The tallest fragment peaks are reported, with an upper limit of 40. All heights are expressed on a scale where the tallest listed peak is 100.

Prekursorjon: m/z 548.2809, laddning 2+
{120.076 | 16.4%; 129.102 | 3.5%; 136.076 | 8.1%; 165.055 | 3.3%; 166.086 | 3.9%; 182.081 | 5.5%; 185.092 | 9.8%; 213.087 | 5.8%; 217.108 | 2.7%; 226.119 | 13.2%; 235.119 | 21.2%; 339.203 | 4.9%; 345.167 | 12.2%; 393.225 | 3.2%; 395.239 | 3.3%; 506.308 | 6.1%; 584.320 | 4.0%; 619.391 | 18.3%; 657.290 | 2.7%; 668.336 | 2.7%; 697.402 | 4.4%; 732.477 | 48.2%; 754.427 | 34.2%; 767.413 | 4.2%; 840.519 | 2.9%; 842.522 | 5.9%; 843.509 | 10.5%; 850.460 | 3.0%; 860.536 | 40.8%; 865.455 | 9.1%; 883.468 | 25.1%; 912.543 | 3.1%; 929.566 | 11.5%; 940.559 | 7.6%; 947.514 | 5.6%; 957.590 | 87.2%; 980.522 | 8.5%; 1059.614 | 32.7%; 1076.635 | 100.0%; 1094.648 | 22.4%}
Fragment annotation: {"Imm-Y": 136.076, "y1": 182.081, "a2": 185.092, "b2": 213.087, "y4": 584.320, "b6": 668.336, "y5": 697.402, "y6": 754.427, "b7": 767.413, "y7-18": 865.455, "y7": 883.468, "y8": 980.522}
Top hit: DPEGLRVFY
Posterior probability: 99%
Formula: C51H74N12O15 | Mass error: +6.9 ppm | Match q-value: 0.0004 | Neutral mass: 1094.547 Da
Probably mixed in: HPQIIIRAF/2 at m/z 547.83, with y1 166.086, b2 235.119, y3 393.225, y4 506.308, y5 619.391, y6 732.477, y7 860.536, b8 929.566, y8 957.590

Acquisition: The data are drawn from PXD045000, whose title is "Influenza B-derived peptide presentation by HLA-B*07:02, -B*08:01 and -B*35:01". The sample is from Homo sapiens. Sample details: strain: C1R.B*35:01; material: B-lymphoblastoid cells; genotype: transfected with HLA-B*35:01; treatment: uninfected; extract: HLA class I peptides immunopurified with W6/32 antibody; fraction: pool 4. Sample preparation did not include digestion with a protease. Source instrument: Q Exactive.